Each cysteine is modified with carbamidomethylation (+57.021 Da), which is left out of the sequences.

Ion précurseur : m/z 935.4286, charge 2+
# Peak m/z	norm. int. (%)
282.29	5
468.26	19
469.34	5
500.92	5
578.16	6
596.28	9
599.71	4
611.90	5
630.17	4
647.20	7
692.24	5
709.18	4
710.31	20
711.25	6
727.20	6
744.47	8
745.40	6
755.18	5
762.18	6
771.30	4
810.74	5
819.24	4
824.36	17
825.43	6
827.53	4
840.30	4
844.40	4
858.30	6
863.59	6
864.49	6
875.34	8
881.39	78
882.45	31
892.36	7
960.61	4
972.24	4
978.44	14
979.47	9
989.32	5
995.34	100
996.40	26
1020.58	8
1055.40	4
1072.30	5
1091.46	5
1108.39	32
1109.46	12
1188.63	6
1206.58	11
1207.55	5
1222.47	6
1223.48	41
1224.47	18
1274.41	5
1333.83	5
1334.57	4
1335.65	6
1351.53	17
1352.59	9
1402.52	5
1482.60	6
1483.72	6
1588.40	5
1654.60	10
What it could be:
1. SQGDMQDLNGNNQSVTR(+6) 99%
Modified residues: a heavy SILAC label on R17; Chemical formula: C65[13C]6H118N26O31S; Explained intensity: 79%; From protein: Signal transducer and activator of transcription 3 (STAT3, P40763); Position in protein: 181-197; Organism: Homo sapiens; Precursor neutral mass: 1868.843 Da; Order not fixed by the main ion series: S1-Q2, G3-D4, S14-R17
Peak assignments:
y(4)	468.26
y(5)	596.28
y(6)	710.31
y(7)	824.36
y(8)	881.39
y(9)	995.34
y(10)	1108.39
y(11)	1223.48
y(12)	1351.53
y(13)	1482.60
y(15)	1654.60
b(6)	647.20
b(7)	762.18
b(8)	875.34
b(9)	989.32
b(12)	1274.41
b(13)	1402.52
y(6)-H2O	692.24
y(9)-NH3	978.44
y(10)-NH3	1091.46
y(11)-NH3	1206.58
y(12)-NH3	1334.57
b(6)-NH3	630.17
b(8)-NH3	858.30
b(9)-NH3	972.24
y(4)+i	469.34
y(6)+i	711.25
y(7)+i	825.43
y(8)+i	882.45
y(9)-NH3+i	979.47
y(9)+i	996.40
y(10)+i	1109.46
y(11)-NH3+i	1207.55
y(11)+i	1224.47
y(12)+i	1352.59
y(13)+i	1483.72

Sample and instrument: The sample was obtained from Homo sapiens. Experimental condition: strain: RPE-1; material: cell lysate; extract: GFP nanotrap immunoprecipitation; silac channels: GFP (light), GFP-SNX3 (medium), GFP-SNX12 (heavy). Peptides were produced with trypsin as the protease. Instrument = LTQ Orbitrap Velos; fragmentation = CID. Fragment masses are of low resolution, good to about 0.5 m/z.